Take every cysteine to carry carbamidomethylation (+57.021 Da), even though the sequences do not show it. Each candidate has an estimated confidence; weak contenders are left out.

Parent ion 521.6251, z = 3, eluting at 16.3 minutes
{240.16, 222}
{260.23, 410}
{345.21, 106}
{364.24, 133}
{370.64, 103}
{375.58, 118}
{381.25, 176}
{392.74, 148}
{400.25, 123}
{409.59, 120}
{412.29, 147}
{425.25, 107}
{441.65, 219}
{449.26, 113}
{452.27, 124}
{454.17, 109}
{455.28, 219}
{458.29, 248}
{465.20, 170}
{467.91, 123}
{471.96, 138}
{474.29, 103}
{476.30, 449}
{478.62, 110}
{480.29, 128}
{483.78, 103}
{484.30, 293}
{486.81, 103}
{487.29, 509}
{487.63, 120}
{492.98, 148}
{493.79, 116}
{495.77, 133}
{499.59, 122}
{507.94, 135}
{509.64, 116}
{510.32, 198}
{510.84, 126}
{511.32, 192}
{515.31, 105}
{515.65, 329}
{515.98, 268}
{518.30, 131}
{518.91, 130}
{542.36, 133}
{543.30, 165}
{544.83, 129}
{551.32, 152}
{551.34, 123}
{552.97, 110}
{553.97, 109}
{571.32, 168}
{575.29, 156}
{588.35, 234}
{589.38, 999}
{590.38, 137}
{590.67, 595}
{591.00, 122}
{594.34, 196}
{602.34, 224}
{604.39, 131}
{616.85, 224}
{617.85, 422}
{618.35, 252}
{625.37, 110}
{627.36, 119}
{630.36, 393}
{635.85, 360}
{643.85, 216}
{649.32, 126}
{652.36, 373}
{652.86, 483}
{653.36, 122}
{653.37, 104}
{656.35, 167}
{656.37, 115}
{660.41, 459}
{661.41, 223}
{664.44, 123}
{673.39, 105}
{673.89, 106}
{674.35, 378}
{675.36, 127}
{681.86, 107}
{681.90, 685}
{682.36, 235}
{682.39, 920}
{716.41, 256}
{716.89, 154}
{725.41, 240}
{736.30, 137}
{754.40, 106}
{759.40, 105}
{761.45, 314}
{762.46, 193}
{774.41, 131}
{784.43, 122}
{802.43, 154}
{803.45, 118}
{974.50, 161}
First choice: SLKESEKTALSEKL
Confidence: high, 99%
Other candidates: nothing close
Calculated mass: 1561.8563 Da; Mass error: -1.8 ppm; Explained intensity: 34%; Bonds covered: 10 of 13; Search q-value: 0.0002; Protein: Rootletin (CROCC, Q5TZA2); Residues: 1065-1078; Precursor neutral mass: 1561.853 Da
Identified fragments:
y2+ 260.23
y7++ 381.25
b8++ 452.27
b4+ 458.29
y4+ 476.30
precursor-H2O+++ 515.65
y5-H2O+ 571.32
y5+ 589.38
y5+ 13C 590.38
y11++ 617.85
b12++ 652.36
b6-H2O+ 656.35
y6+ 660.41
y6+ 13C 661.41
b6+ 674.35
b6+ 13C 675.36
y12++ 681.90
b13++ 716.41
y7+ 761.45
y7+ 13C 762.46
b7+ 802.43
b9+ 974.50

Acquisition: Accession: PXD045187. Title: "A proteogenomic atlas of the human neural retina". This one is from Homo sapiens. Retina homogenised, reduced/alkylated, in-solution digestion with trypsin, chymotrypsin or LysC+AspN; Evosep One C18 (30 samples/day), timsTOF Pro 2, positive mode dda-PASEF. Experimental condition: material: neural retina; clinical group: healthy (no visual impairment). Protein digestion was performed with chymotrypsin. The instrument in this experiment was timsTOF Pro 2. Fragment masses are of low resolution, good to about 0.5 m/z.